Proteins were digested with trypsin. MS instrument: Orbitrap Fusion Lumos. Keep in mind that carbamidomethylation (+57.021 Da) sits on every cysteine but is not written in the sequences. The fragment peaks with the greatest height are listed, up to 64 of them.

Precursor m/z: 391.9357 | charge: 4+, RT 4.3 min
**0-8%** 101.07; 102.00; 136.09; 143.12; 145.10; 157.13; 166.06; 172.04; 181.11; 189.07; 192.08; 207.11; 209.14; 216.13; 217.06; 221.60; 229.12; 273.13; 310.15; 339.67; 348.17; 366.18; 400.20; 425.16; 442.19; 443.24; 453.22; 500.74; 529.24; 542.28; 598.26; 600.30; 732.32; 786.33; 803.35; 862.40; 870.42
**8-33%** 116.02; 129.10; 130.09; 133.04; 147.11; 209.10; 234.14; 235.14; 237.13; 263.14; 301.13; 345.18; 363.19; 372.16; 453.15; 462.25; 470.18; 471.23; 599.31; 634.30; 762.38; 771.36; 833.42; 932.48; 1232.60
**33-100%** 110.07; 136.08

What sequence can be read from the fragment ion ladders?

Precursor m/z = 391.9357, charge = 4+, neutral mass = 1563.714 Da.

y-ion ladder, read starting at the C-terminus, from H2O plus a proton (19.018):
y1 147.11: +128.09 = K
y2 234.14: +87.03 = S
y3 363.19: +129.05 = E
y4 462.25: +99.06 = V
y5 599.31: +137.06 = H
y6 762.38: +163.07 = Y
y7 833.42: +71.04 = A
y8 932.48: +99.06 = V
y10 1232.60: +300.12 = possibly H + Y, or N + W
Subtract the last y ion from the whole peptide (MH+): 332.12 = an unread stretch

Reading from the N-terminal end, the b series starts at a proton (1.007):
b? 470.18: +469.17 = an unread stretch
b? 732.32: +262.14 = possibly V + Y
b? 803.35: +71.03 = A

The complement of y 1232.60 lies 137.05 from b 470.18: H
The complement of y 932.48 lies 163.07 from b 470.18: Y

These steps get as far as [332.12]HYVAYHVESK, leaving the gaps open.

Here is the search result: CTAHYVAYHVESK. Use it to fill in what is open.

- C[+57.0215]TA: calculated 332.115, observed 332.12
Peptide mass: 1563.714 Da (calculated).

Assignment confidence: 99%
Ions assigned: {"imm. H": 110.07, "imm. Y": 136.08, "y5": 599.31, "y2": 234.14, "y1-H2O": 129.10, "y7": 833.42, "y6": 762.38, "internal-YV-CO": 235.14, "internal-AHY": 372.16, "y4": 462.25, "internal-AHYV": 471.23, "y3-H2O": 345.18, "internal-AH": 209.10, "y10": 1232.60, "y1": 147.11, "a1": 133.04, "internal-HY": 301.13, "y1-NH3": 130.09, "y8": 932.48, "y3": 363.19, "internal-YV": 263.14, "internal-HV": 237.13, "b4": 470.18, "internal-AH-CO": 181.11, "internal-HYV": 400.20, "internal-HY-CO": 273.13, "internal-HVE-H2O": 348.17, "y2-H2O": 216.13, "internal-HV-CO": 209.14, "internal-HVE": 366.18, "b7": 803.35, "b6": 732.32, "internal-TAH": 310.15, "a4": 442.19, "internal-VE": 229.12, "internal-YHVE": 529.24}